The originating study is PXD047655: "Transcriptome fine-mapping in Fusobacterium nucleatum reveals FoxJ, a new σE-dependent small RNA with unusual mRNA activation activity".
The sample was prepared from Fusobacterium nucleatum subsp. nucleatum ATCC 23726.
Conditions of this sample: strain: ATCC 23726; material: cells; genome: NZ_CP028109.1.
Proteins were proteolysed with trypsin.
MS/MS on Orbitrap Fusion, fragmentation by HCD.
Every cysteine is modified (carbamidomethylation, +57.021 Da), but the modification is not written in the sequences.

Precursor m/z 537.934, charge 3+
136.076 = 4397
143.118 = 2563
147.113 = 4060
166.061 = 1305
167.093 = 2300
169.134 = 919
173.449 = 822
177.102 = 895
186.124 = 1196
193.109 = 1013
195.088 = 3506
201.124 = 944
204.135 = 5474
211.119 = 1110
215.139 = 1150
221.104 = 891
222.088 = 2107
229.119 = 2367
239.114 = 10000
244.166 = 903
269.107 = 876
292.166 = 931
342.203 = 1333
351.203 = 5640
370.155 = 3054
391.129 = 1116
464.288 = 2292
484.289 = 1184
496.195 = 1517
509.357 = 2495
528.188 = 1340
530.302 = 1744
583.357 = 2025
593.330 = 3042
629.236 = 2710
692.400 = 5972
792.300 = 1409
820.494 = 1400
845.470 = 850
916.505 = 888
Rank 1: THMGSDYKVEIFGK (near certain, 99%)
Chemical formula: C72H110N18O22S
Explained intensity: 69%
Bonds covered: 10 of 13
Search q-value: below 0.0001
Precursor neutral mass: 1610.780 Da
Order not fixed by the main ion series: T1-H2, G4-D6
Ions assigned:
136.076: imm Y
147.113: y1
186.124: y2-H2O
201.124: internal VE-CO
204.135: y2
211.119: a2
221.104: b2-H2O
229.119: internal VE
239.114: b2
269.107: internal HM
292.166: internal YK
342.203: internal VEI
351.203: y3
370.155: b3
391.129: internal MGSD
464.288: y4
496.195: b5-H2O
593.330: y5
629.236: b6
692.400: y6
792.300: b7
820.494: y7